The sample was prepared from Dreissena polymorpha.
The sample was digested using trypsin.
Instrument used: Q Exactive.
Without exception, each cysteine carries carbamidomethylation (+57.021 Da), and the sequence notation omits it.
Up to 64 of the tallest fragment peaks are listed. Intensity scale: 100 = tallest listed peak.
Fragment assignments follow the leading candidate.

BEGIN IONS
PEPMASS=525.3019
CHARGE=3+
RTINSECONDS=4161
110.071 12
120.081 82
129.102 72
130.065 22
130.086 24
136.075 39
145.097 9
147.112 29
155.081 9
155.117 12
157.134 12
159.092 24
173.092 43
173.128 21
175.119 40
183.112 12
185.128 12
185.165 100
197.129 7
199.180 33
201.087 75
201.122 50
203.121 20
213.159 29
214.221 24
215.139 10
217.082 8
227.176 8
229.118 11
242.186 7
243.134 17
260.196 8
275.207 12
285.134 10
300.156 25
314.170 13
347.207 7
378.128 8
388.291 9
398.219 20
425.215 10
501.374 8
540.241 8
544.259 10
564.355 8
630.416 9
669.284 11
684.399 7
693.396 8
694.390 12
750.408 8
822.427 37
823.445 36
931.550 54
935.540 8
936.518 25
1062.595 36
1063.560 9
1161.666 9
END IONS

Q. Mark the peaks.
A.
185.165 a2
129.102 y1-H2O
931.550 y8
213.159 b2
147.112 y1
300.156 internal-AEV
130.086 y1-NH3
314.170 internal-LAE
275.207 y2
630.416 y5
388.291 y3
501.374 y4

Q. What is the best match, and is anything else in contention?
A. VLAEVMSDVELLKK
Match confidence: confident
Runners-up: none

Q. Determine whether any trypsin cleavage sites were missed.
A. The sequence shows 1: after K13.

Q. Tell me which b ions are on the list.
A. b2.